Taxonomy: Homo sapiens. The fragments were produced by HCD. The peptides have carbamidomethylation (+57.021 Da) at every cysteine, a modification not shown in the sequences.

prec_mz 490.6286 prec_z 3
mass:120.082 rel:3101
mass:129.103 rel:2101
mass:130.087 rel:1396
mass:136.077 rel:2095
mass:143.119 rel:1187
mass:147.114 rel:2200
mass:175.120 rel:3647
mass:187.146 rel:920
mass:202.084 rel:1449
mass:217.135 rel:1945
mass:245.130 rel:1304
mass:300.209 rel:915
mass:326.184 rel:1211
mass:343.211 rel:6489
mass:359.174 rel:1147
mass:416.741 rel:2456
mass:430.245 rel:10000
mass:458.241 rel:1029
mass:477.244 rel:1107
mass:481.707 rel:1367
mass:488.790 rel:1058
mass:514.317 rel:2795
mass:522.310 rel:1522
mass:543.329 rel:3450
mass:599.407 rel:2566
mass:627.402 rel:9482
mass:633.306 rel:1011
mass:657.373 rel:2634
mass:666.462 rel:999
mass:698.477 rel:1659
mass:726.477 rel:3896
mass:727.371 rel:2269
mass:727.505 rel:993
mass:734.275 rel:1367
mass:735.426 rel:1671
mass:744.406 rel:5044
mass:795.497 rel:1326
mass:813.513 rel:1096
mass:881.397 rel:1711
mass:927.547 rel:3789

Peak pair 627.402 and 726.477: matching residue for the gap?
Taking the difference yields 99.075, in agreement with valine (V), residue mass 99.068.

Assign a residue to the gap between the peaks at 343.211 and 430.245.
The spacing comes out at 87.034. That corresponds to serine (S), residue mass 87.032.

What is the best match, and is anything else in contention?
PRIFLVSNLSPAR
Certainty: 99%

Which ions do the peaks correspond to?
430.25 y4, 627.40 b5, 343.21 y3, 744.41 y7, 726.48 b6, 927.55 b8, 175.12 y1, 543.33 y5, 120.08 imm. F, 514.32 b4, 657.37 y6, 599.41 a5, 698.48 a6, 202.08 int. SN, 795.50 b7-H2O, 326.18 y3-NH3

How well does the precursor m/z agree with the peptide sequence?
Compared with the calculated m/z (490.6244), the error amounts to +8.5 ppm.

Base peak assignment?
That's y4 at m/z 430.245, in other words the last 4 residues (SPAR), charge 1+.

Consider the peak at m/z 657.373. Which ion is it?
That's y6 at m/z 657.373, in other words the last 6 residues (NLSPAR), charge 1+.